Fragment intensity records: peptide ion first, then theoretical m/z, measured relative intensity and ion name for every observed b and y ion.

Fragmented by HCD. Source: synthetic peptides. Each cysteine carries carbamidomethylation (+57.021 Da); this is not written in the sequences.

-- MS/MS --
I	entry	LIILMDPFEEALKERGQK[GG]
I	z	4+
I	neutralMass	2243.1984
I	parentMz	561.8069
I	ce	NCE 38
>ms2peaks
227.175=0.84 "b2+" | 261.156=0.16 "y1+" | 340.259=0.15 "b3+" | 430.241=0.03 "y6++" | 446.236=0.03 "y3+" |
486.783=0.03 "y7++" | 515.939=0.04 "y12+++" | 522.301=0.03 "y8++" | 586.823=0.05 "y9++" | 602.337=0.10 "y4+" |
651.344=0.17 "y10++" | 724.878=0.18 "y11++" | 731.379=0.24 "y5+" | 773.405=1.00 "y12++" | 830.918=0.22 "y13++" |
859.474=0.30 "y6+" | 896.438=0.21 "y14++" | 952.980=0.09 "y15++" | 972.559=0.21 "y7+" | 1043.596=0.21 "y8+" |
1172.638=0.19 "y9+" | 1301.681=0.13 "y10+" | 1448.749=0.06 "y11+"

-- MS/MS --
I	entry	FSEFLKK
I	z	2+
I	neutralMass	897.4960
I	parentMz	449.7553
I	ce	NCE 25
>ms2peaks
147.113=0.16 "y1+" | 235.108=0.31 "b2+" | 275.208=0.13 "y2+" | 332.705=0.04 "y5++" | 364.150=0.12 "b3+" |
376.221=0.15 "y6++" | 388.292=0.07 "y3+" | 511.219=0.05 "b4+" | 535.360=0.27 "y4+" | 624.303=0.05 "b5+" |
664.403=0.68 "y5+" | 751.435=1.00 "y6+"

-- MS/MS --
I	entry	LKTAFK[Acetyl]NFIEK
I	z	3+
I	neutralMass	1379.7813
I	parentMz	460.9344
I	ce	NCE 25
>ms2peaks
147.113=0.37 "y1+" | 242.186=0.19 "b2+" | 268.658=0.05 "y4++" | 276.155=0.45 "y2+" | 325.679=0.06 "y5++" |
343.234=0.03 "b3+" | 366.226=0.16 "b6++" | 389.239=0.53 "y3+" | 410.732=0.22 "y6++" | 414.271=0.13 "b4+" |
423.248=0.14 "b7++" | 484.266=0.26 "y7++" | 496.782=0.08 "b8++" | 519.785=0.02 "y8++" | 536.308=0.49 "y4+" |
561.340=0.23 "b5+" | 570.308=0.11 "y9++" | 617.845=0.02 "b10++" | 634.356=0.73 "y10++" | 650.351=1.00 "y5+" |
731.445=0.14 "b6+" | 820.456=0.19 "y6+" | 845.488=0.14 "b7+" | 967.525=0.08 "y7+" | 992.556=0.07 "b8+"

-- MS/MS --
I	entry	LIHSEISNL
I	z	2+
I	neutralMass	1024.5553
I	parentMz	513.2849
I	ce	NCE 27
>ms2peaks
132.102=0.88 "y1+" | 246.145=0.37 "y2+" | 347.200=0.10 "b6++" | 364.234=0.18 "b3+" | 390.716=0.10 "b7++" |
451.266=0.10 "b4+" | 580.309=0.80 "b5+" | 693.393=1.00 "b6+" | 780.425=0.63 "b7+" | 894.468=0.67 "b8+"

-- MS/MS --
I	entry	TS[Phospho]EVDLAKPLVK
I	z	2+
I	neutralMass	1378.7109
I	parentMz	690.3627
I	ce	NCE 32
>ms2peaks
147.113=0.35 "y1+" | 246.181=0.19 "y2+" | 269.053=0.04 "b2+" | 359.265=0.05 "y3+" | 398.096=0.02 "b3+" |
442.284=0.08 "y8++" | 456.318=0.91 "y4+" | 491.818=0.14 "y9++" | 556.340=0.02 "y10++" | 584.413=0.34 "y5+" |
612.191=0.02 "b5+" | 655.450=0.67 "y6+" | 768.534=0.41 "y7+" | 883.561=1.00 "y8+" | 982.630=0.31 "y9+" |
1111.672=0.03 "y10+"

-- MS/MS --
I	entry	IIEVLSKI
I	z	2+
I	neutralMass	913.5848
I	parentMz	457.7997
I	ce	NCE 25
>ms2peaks
132.102=0.06 "y1+" | 227.175=0.39 "b2+" | 260.197=0.08 "y2+" | 347.229=0.13 "y3+" | 356.218=0.13 "b3+" |
392.252=0.01 "b7++" | 401.258=0.03 "y7++" | 455.286=0.05 "b4+" | 460.313=0.14 "y4+" | 559.381=0.19 "y5+" |
568.370=0.02 "b5+" | 655.403=0.01 "b6+" | 688.424=1.00 "y6+" | 783.497=0.03 "b7+" | 801.508=0.21 "y7+"

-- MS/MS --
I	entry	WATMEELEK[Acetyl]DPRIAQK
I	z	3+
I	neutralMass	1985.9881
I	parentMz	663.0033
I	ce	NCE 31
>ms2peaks
147.113=0.18 "y1+" | 258.124=0.22 "b2+" | 275.171=0.02 "y2+" | 346.208=0.02 "y3+" | 356.727=0.69 "y6++" |
359.171=0.11 "b3+" | 459.293=0.01 "y4+" | 499.293=0.08 "y8++" | 563.814=0.06 "y9++" | 620.356=0.14 "y10++" |
684.878=0.12 "y11++" | 712.446=1.00 "y6+" | 749.399=0.22 "y12++" | 814.919=0.17 "y13++" | 827.473=0.08 "y7+" |
865.443=0.38 "y14++" | 900.962=0.16 "y15++" | 997.579=0.17 "y8+" | 1126.621=0.15 "y9+" | 1239.706=0.03 "y10+" |
1368.748=0.05 "y11+" | 1497.791=0.05 "y12+"